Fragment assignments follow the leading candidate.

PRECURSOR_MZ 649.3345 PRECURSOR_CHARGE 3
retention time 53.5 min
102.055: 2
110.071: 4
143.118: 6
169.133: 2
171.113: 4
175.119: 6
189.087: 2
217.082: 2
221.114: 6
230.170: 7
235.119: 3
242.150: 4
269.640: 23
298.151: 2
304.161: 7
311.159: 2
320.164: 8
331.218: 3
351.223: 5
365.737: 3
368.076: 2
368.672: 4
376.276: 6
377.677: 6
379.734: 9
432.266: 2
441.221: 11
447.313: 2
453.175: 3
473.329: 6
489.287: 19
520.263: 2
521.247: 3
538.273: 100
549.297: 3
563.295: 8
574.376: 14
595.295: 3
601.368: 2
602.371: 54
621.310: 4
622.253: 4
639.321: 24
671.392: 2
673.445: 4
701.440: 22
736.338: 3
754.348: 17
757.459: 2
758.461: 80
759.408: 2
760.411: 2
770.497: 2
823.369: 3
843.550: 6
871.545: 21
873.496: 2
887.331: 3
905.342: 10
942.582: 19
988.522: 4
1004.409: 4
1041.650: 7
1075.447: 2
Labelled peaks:
- immonium E, 102.06
- immonium H, 110.07
- internal-GL-CO, 143.12
- internal-GL, 171.11
- y1, 175.12
- internal-DT-CO, 189.09
- internal-DT, 217.08
- y3^2, 221.11
- intact tag, 230.17
- internal-PH, 235.12
- internal-GLA, 242.15
- y4^2, 269.64
- y2, 304.16
- y5-H2O^2, 311.16
- y5^2, 320.16
- b1, 331.22
- internal-C[Trioxidation]DT, 368.08
- y6-H2O^2, 368.67
- y6^2, 377.68
- b2, 432.27
- y3, 441.22
- y7^2, 453.18
- b3, 489.29
- y4-H2O, 520.26
- y4-NH3, 521.25
- y4, 538.27
- a4, 574.38
- b4, 602.37
- y5-H2O, 621.31
- y5, 639.32
- a5, 673.45
- b5, 701.44
- y6-H2O, 736.34
- y6, 754.35
- b6, 758.46
- a7, 843.55
- b7, 871.55
- y7-H2O, 887.33
- y7, 905.34
- b8, 942.58
- y8, 1004.41
- b9, 1041.65
- y9, 1075.45
Match: [TMT6plex]-TTGLVGLAVC[Trioxidation]DTPHER (confidence 90%)
Mods: a TMT 6/10/11-plex tag on the N-terminus and trioxidation on C10
Formula: C78[13C]4H137N22[15N]O29S
Calculated mass: 1944.9778 Da
Share of listed intensity explained: 88%
Bonds covered: 15 of 15
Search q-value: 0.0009
Source protein: NADH dehydrogenase [ubiquinone] 1 alpha subcomplex subunit 5 (Ndufa5, Q9CPP6)
Residues: 8-23
Protein's organism: Mus musculus
Neutral mass: 1944.982 Da
Stretches of unproven order: none

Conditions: The biological material was derived from Mus musculus. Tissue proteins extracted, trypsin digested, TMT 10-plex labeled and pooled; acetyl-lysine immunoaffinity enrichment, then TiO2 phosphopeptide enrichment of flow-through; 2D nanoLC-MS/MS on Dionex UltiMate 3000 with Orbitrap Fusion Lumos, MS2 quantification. Sample conditions: strain: C57BL/6J; material: quadriceps muscle; extract: TiO2 phosphopeptide enrichment (acetyl-lysine flow-through); sex: male; mixed groups: young, aged, aged + Corylin, pooled reference. Protein cleavage by trypsin. MS used: Orbitrap Fusion Lumos.